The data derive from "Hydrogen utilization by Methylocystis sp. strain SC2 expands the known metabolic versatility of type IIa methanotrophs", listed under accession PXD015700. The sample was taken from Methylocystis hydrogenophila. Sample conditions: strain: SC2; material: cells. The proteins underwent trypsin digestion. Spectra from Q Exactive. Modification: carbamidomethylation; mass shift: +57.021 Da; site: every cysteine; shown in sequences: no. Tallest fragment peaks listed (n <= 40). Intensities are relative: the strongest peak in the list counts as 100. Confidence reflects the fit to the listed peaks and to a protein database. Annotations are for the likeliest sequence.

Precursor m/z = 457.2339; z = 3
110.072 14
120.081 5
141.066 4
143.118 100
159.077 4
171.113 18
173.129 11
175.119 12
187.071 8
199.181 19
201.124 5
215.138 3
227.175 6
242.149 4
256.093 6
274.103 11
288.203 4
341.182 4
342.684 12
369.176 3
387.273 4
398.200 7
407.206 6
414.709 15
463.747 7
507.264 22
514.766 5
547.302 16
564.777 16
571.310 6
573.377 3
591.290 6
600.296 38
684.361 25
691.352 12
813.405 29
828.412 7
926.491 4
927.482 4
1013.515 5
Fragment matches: Imm-H at 110.072 | a2 at 143.118 | int. AD-CO at 159.077 | b2 at 171.113 | int. SI-CO at 173.129 | y1 at 175.119 | int. AD at 187.071 | int. SI at 201.124 | b3 at 242.149 | int. ADS-H2O at 256.093 | int. ADS at 274.103 | y2 at 288.203 | y5(2+) at 342.684 | y3 at 387.273 | y6-H2O(2+) at 398.200 | y6(2+) at 407.206 | y7(2+) at 463.747 | y8(2+) at 507.264 | y4 at 547.302 | y9(2+) at 564.777 | y10-H2O(2+) at 591.290 | y10(2+) at 600.296 | y5 at 684.361 | y6 at 813.405 | y7 at 926.491 | y8 at 1013.515
Proposed sequence: GIADSIEHCVLR [almost certain]
Chemical formula: C57H96N18O19S; Calculated mass: 1368.6820 Da; Precursor error: -1.5 ppm; Matched intensity: 80%; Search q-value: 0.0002; Precursor neutral mass: 1368.680 Da; Residues whose order the peaks leave open: G1-I2